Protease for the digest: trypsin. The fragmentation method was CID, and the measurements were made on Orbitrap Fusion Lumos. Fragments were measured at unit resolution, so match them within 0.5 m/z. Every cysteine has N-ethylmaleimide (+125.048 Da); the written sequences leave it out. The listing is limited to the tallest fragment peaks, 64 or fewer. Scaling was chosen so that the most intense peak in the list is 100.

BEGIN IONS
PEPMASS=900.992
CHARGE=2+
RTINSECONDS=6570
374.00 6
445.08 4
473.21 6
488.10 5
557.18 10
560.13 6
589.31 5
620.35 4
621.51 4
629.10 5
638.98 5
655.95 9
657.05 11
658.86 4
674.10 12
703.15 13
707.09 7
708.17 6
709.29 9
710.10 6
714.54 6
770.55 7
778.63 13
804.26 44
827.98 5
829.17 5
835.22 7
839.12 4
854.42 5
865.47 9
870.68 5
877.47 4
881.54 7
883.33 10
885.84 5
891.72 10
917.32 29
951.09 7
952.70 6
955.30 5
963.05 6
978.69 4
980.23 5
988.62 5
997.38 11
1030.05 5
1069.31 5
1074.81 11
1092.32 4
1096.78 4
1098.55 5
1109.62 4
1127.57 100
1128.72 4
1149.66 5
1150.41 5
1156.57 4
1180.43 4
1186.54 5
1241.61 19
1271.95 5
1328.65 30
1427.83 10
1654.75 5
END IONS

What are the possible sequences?
MLEVSNPILTNTDLLK (0.99)

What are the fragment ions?
b3 374.00; a4 445.08; b4 473.21; y4 488.10; b5 560.13; y5 589.31; y12-H2O²⁺ 655.95; b6-NH3 657.05; b6 674.10; y6 703.15; y14²⁺ 778.63; y7 804.26; p-H2O²⁺ 891.72; y8 917.32; b9 997.38; b10 1098.55; y10-H2O 1109.62; y10 1127.57; y10 M+1 1128.72; y11 1241.61; y12 1328.65; y13 1427.83; b15 1654.75

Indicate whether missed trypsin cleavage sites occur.
Count: 0.

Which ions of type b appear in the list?
b3, b4, b5, b6, b9, b10 and b15.

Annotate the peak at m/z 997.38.
m/z 997.38: b9, the first 9 residues (MLEVSNPIL), charge 1+.